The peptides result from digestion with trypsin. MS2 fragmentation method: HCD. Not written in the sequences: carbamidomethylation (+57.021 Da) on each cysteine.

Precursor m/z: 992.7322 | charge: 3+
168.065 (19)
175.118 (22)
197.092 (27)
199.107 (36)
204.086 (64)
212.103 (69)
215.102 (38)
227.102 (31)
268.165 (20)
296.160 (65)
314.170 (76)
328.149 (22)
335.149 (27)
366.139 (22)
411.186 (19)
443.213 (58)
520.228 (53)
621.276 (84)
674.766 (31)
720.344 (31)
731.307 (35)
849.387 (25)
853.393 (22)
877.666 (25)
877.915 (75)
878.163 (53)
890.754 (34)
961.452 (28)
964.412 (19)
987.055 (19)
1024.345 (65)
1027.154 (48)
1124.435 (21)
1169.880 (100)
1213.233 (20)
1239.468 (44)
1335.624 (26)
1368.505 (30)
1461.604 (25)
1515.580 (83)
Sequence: KCDCSGNSDPNLIFEDCDEVTGQCR, probability 99%
Formula: C116H182N36O48S4; Calculated mass: 2975.1790 Da; Explained intensity: 38%; Bonds covered: 13 of 24; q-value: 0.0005; Precursor neutral mass: 2975.175 Da
What each peak is: [(175.118, "y1 +R"), (335.149, "y2 +C"), (520.228, "y4 +GQ"), (621.276, "y5 +T"), (720.344, "y6 +V"), (849.387, "y7 +E"), (964.412, "y8 +D"), (1124.435, "y9 +C"), (1239.468, "y10 +D"), (1368.505, "y11 +E"), (1515.580, "y12 +F"), (1024.345, "b9"), (674.766, "b12^2+ +PNL"), (1461.604, "b13 +I"), (731.307, "b13^2+"), (987.055, "p-NH3^3+")]